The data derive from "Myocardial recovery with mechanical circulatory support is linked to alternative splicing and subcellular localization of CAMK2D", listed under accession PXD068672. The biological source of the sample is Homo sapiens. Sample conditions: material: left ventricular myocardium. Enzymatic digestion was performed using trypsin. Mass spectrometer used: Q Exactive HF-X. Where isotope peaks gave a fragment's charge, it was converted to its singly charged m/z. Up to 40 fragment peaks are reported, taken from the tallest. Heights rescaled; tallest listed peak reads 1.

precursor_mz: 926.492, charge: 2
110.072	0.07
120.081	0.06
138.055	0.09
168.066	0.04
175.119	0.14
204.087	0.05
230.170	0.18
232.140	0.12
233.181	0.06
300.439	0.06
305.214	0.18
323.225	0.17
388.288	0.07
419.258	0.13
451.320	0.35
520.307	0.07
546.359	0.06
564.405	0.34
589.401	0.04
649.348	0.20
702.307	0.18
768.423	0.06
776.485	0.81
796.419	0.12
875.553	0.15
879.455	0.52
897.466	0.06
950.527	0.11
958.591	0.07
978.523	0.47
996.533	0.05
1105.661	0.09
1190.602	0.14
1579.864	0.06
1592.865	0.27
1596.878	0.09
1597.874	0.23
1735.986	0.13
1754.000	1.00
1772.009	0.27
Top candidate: [TMTpro]-NTEFT[Phospho]VPDLK[TMTpro]
Assignment confidence: firm
Mods: a TMTpro tag on the N-terminus, phosphorylation on T5 and a TMTpro tag on K10; Elemental formula: C68[13C]14H133N14[15N]4O27P; Calculated monoisotopic mass: 1850.9676 Da; Bond coverage: 8 of 9; From protein: Titin (TTN, Q8WZ42); Location: 30326-30335; Species: Homo sapiens; Neutral mass: 1850.969 Da; Stretches of unproven order: P7-D8
Fragment matches:
  120.08 immonium F
  305.21 tag ion
  419.26 b1+
  451.32 y1+
  520.31 b2+
  564.41 y2+
  649.35 b3+
  768.42 a4+
  776.49 y4+
  796.42 b4+
  875.55 y5+
  879.46 b5-H3PO4+
  958.59 y6-H3PO4+
  978.52 b6-H3PO4+
  1105.66 y7-H3PO4+
  1190.60 b8-H3PO4+